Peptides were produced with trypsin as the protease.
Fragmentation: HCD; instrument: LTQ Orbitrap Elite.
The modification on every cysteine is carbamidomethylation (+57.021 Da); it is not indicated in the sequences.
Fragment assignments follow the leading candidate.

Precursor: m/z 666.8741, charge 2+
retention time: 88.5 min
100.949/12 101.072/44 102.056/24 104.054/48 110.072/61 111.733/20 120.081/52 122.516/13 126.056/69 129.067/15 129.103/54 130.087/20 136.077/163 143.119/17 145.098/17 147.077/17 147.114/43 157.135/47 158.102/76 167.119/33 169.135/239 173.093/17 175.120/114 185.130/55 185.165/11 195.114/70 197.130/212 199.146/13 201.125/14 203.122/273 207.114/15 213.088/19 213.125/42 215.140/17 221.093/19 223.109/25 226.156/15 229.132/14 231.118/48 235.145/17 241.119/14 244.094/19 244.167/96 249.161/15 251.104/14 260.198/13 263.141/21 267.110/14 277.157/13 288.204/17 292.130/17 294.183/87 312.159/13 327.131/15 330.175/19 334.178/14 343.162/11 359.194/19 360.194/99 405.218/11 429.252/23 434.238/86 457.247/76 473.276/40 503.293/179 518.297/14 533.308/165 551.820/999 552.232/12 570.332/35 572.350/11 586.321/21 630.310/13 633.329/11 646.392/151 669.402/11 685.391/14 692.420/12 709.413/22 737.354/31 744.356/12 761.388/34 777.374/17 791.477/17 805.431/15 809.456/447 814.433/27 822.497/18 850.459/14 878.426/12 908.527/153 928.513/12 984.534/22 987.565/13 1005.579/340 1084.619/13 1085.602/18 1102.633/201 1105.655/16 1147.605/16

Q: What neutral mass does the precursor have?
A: 1331.734 Da, calculated as (m/z − 1.00728) × 2.

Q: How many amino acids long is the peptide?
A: Its length is 12 residues.

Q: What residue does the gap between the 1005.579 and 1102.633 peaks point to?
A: Gap 97.054: proline (P), residue mass 97.053.

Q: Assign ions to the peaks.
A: y1+ at 175.120, y4+ at 434.238, y5+ at 533.308, y6+ at 646.392, y7+ at 809.456, y8+ at 908.527, y9+ at 1005.579, y9++ at 503.293, y10+ at 1102.633, y10++ at 551.820, b2+ at 231.118, y2-NH3+ at 229.132, y9-H2O+ at 987.565, y10-H2O+ at 1084.619, y10-NH3+ at 1085.602, a2+ at 203.122, internal TA-CO at 145.098, internal PP-CO at 167.119, internal VP-CO at 169.135, internal TA at 173.093, internal PP at 195.114, internal VP at 197.130, internal VY-CO at 235.145, internal YI-CO at 249.161, internal VY at 263.141, internal YI at 277.157, internal VPP at 294.183, internal VSTA at 359.194, internal PVY at 360.194, internal PPVY at 457.247, internal PVYI at 473.276, internal PPVYI at 570.332, internal PVYIV at 572.350, internal PPVYIV at 669.402, imm M at 104.054, imm Y at 136.077

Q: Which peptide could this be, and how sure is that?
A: MVPPVYIVSTAR
Conf.: 99%
Another precursor seems to contribute: IAYGIEVGDGIPK (2+), giving y1+ at 147.114, b2+ at 185.130, y2+ at 244.167, b4+ at 405.218, b5+ at 518.297, y6+ at 586.321, y7+ at 685.391, y8+ at 814.433, y11+ at 1147.605